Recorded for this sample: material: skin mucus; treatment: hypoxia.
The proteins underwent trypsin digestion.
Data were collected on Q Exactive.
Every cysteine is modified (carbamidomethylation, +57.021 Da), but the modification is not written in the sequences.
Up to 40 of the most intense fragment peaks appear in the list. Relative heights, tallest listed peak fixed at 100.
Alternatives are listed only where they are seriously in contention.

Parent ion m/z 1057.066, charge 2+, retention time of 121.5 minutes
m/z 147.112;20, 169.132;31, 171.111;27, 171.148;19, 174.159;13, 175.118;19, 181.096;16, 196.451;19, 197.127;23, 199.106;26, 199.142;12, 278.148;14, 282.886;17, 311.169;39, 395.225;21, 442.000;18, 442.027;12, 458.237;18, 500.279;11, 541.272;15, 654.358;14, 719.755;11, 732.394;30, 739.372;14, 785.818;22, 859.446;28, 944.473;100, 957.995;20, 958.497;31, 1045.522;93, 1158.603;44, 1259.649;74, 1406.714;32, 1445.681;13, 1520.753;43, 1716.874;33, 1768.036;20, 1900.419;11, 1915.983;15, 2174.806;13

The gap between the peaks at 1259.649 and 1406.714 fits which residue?
A gap of 147.065 fits phenylalanine (F), residue mass 147.068.

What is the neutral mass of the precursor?
2112.117 Da, where the mass equals 2 times (m/z − 1.00728).

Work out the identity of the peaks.
* 175.118 = y1
* 732.394 = y6
* 944.473 = y8
* 1045.522 = y9
* 1158.603 = y10
* 1259.649 = y11
* 1406.714 = y12
* 1520.753 = y13
* 1716.874 = y15
* 957.995 = y17++
* 199.142 = b2
* 171.148 = a2
* 169.132 = int(VP-CO)
* 171.111 = int(PT-CO)
* 181.096 = int(PT-H2O)
* 197.127 = int(VP)
* 199.106 = int(PT)
* 311.169 = int(PVN)
* 395.225 = int(VPTP)
* 458.237 = int(PVNF)
* 958.497 = y17++ 13C

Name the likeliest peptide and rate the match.
1. VVPTPVNFTITPDTLQNTR, 0.99

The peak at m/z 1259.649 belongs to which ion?
m/z 1259.649 corresponds to y11, i.e. the last 11 residues (TITPDTLQNTR), charge 1+.